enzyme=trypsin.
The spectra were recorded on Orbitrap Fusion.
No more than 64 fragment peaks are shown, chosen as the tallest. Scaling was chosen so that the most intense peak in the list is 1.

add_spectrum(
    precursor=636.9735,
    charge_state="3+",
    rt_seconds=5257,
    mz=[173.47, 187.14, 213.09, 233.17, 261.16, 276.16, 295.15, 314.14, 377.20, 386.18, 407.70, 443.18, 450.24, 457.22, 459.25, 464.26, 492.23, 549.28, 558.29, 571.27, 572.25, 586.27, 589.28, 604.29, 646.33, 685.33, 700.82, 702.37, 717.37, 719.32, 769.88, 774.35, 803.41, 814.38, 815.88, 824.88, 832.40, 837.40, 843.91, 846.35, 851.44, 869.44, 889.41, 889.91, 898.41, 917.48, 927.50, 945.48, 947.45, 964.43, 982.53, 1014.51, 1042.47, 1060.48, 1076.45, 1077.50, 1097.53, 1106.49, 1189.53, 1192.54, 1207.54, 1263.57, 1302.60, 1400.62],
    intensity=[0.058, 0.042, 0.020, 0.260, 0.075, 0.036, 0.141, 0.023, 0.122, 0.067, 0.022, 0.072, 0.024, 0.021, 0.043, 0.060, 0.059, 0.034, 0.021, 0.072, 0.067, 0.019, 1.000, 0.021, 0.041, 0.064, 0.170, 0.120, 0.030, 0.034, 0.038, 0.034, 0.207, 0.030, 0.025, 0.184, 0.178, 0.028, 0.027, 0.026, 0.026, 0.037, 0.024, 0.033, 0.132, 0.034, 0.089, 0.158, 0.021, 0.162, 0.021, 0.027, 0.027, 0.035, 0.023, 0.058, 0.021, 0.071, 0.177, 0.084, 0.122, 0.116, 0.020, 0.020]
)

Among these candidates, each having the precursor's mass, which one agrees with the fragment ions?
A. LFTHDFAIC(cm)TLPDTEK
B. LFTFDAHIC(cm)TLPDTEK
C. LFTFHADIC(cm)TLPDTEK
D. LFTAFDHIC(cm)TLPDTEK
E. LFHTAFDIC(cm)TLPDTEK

LFTFHADIC(cm)TLPDTEK, listed as C.

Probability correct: 0.99
Ions assigned: 213.09 = internal PD, 233.17 = a2, 261.16 = b2, 276.16 = y2, 295.15 = y5++, 314.14 = internal PDT, 377.20 = y3, 386.18 = internal TFH, 407.70 = b7-H2O++, 443.18 = internal PDTE, 457.22 = internal TFHA, 492.23 = y4, 571.27 = y5-H2O, 572.25 = y5-NH3, 589.28 = y5, 646.33 = b5, 685.33 = y6-NH3, 700.82 = y12++, 702.37 = y6, 717.37 = b6, 774.35 = y13++, 803.41 = y7, 814.38 = b7-H2O, 815.88 = y14-H2O++, 824.88 = y14++, 832.40 = b7, 889.41 = y15-H2O++, 889.91 = y15-NH3++, 898.41 = y15++, 917.48 = a8, 945.48 = b8, 964.43 = y8, 1060.48 = y9-NH3, 1077.50 = y9, 1106.49 = b9, 1189.53 = b10-H2O, 1192.54 = y10, 1207.54 = b10, 1263.57 = y11